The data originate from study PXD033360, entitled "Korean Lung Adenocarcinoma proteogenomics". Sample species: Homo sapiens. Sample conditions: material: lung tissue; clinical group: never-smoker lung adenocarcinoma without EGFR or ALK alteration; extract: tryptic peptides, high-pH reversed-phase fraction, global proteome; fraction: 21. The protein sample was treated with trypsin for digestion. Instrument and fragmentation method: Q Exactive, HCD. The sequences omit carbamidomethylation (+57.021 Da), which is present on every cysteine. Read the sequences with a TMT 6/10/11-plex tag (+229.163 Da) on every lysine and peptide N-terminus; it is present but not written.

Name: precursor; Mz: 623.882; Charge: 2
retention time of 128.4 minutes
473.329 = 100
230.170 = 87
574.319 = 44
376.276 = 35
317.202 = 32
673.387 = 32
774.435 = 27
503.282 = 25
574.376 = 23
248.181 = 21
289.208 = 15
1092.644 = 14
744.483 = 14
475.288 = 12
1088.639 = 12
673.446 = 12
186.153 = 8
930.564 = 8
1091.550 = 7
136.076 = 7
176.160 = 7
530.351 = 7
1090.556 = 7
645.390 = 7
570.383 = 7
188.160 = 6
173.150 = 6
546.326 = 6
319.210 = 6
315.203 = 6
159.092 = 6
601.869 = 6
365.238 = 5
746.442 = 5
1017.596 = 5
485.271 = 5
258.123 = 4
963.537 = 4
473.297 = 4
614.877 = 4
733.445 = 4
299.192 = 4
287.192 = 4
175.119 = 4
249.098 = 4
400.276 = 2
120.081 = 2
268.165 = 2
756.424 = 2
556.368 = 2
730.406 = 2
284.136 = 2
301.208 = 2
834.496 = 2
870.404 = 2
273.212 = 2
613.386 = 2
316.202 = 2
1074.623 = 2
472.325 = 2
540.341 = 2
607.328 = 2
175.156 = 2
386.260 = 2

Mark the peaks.
376.276 → y1 +K
473.329 → y2 +P
574.376 → y3 +T
673.446 → y4 +V
744.483 → y5 +A
930.564 → y6 +W
317.202 → b1 +S
503.282 → b2 +W
574.319 → b3 +A
673.387 → b4 +V
774.435 → b5 +T
556.368 → y3-H2O
485.271 → b2-H2O
756.424 → b5-H2O
289.208 → a1
475.288 → a2
546.326 → a3
645.390 → a4
746.442 → a5
614.877 → prec-H2O^2
258.123 → int(WA)
159.092 → immonium W
230.170 → tag ion

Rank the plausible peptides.
SWAVTPK (99%)

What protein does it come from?
Alpha-2-macroglobulin (A2M, P01023), residues 857 to 863 (shared; other genes: 2).

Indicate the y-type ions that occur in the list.
y1, y2, y3, y4, y5 and y6.

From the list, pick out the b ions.
b1, b2, b3, b4 and b5.